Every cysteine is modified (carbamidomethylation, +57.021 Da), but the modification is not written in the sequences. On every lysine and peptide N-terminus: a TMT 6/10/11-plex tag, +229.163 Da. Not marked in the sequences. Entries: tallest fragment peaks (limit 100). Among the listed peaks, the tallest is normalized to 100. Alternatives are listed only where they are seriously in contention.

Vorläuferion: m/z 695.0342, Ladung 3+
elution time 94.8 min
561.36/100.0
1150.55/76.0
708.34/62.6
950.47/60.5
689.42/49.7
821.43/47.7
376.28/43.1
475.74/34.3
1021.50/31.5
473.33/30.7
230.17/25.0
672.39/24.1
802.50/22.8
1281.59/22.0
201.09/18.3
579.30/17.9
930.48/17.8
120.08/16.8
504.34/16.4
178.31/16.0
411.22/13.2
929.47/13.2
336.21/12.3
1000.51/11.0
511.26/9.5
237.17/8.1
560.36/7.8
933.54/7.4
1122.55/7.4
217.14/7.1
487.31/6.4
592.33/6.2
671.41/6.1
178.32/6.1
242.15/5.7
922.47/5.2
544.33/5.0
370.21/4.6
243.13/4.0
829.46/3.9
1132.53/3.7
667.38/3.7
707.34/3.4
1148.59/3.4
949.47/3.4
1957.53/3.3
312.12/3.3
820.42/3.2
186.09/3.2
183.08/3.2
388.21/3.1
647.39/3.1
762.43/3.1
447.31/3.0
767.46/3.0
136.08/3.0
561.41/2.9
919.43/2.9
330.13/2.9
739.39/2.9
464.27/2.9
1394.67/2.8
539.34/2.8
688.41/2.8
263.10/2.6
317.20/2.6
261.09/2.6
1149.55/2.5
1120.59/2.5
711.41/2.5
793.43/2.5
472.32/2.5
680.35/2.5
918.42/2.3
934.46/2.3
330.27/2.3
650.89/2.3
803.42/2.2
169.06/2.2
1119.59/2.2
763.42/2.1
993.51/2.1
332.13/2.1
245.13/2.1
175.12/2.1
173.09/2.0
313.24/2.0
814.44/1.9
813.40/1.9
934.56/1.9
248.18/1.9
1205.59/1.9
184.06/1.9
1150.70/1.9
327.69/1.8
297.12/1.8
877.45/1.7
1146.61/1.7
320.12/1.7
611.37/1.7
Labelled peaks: {"y1 +K": 376.28, "y2 +Q": 504.34, "y3 +G": 561.36, "y4 +Q": 689.42, "y5 +L": 802.50, "y6 +M": 933.54, "b1 +S": 317.20, "b2 +F": 464.27, "b3 +D": 579.30, "b4 +E": 708.34, "b5 +L": 821.43, "b6 +E": 950.47, "b7 +A": 1021.50, "b8 +E": 1150.55, "b9 +M": 1281.59, "b10 +L": 1394.67, "y2-NH3": 487.31, "y3-NH3": 544.33, "y4-H2O": 671.41, "y4-NH3": 672.39, "b5-H2O": 803.42, "b8-H2O": 1132.53, "a4": 680.35, "a5": 793.43, "a6": 922.47, "a7": 993.51, "a8": 1122.55, "int EA-CO": 173.09, "int EA-H2O": 183.08, "int QG": 186.09, "int EA": 201.09, "int ML-CO": 217.14, "int LQ": 242.15, "int EL": 243.13, "int ML": 245.13, "int EM": 261.09, "int FD": 263.10, "int EAE-H2O": 312.12, "int EAE": 330.13, "int AEM": 332.13, "imm F": 120.08, "cleaved tag": 230.17}
ID: SFDELEAEMLQGQK
Certainty: almost certain
PTMs: only the fixed ones | Chemical formula: C85[13C]8H149N19[15N]2O30S | Precursor mass error: +4.7 ppm | Backbone bonds with an ion: 13 of 13 | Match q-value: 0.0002

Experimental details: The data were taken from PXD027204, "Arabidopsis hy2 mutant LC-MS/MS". The specimen is from Arabidopsis thaliana. Experimental condition: strain: Col-4; material: seedlings; genotype: wild type; medium: half-strength Murashige and Skoog, 1% sucrose, agar; fraction: 5. Enzyme: trypsin. Fragmentation: HCD; instrument: Orbitrap Fusion Lumos.